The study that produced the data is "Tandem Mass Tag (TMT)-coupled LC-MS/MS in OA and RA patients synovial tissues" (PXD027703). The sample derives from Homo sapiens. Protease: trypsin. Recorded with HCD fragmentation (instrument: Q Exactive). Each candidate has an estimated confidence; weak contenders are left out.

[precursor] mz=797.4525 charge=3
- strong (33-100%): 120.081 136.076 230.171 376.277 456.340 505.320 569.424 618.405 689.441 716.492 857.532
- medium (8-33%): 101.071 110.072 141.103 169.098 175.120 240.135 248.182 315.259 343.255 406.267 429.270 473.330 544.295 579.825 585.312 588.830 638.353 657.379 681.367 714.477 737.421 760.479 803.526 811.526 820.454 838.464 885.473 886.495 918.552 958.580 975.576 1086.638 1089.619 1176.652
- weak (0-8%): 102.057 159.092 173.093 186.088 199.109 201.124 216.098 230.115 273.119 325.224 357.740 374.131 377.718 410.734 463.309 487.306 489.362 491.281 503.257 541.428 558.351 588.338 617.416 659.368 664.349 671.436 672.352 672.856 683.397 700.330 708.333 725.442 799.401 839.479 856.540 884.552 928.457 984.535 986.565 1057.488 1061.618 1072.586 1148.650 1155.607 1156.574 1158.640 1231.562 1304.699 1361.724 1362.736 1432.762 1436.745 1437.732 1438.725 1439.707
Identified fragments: [(101.071, "immonium Q"), (102.057, "immonium E"), (120.081, "immonium F"), (141.103, "int PA-CO"), (169.098, "int PA"), (173.093, "int AT"), (186.088, "int QG"), (199.109, "int TP"), (216.098, "int SQ"), (230.115, "int GAT"), (230.171, "whole tag"), (240.135, "int PAA"), (273.119, "int SQG"), (315.259, "a1+"), (343.255, "b1+"), (374.131, "int SDGN"), (376.277, "y1+"), (429.270, "y6++"), (456.340, "b2+"), (487.306, "y2-H2O+"), (505.320, "y2+"), (541.428, "a3+"), (569.424, "b3+"), (618.405, "y3+"), (671.436, "y4-H2O+"), (689.441, "y4+"), (716.492, "b4+"), (760.479, "y5+"), (803.526, "b5+"), (857.532, "y6+"), (918.552, "b6+"), (958.580, "y7+"), (975.576, "b7+"), (1061.618, "a8+"), (1072.586, "b8-NH3+"), (1086.638, "y9+"), (1089.619, "b8+"), (1148.650, "a9+"), (1158.640, "b9-H2O+"), (1176.652, "b9+"), (1304.699, "b10+"), (1361.724, "b11+"), (1362.736, "b11+ iso1"), (1432.762, "b12+")]
Suggested sequence: (tmt)-LLLFSDGNSQGATPAAIEK(tmt) (99%)
Precursor error: +4.1 ppm | Matched intensity: 67% | Backbone bonds with an ion: 18 of 18 | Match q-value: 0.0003 | Protein match: Collagen alpha-1(VI) chain (COL6A1, P12109) | Protein positions: 939-957 | Observed mass: 2389.336 Da | Stretches of unproven order: none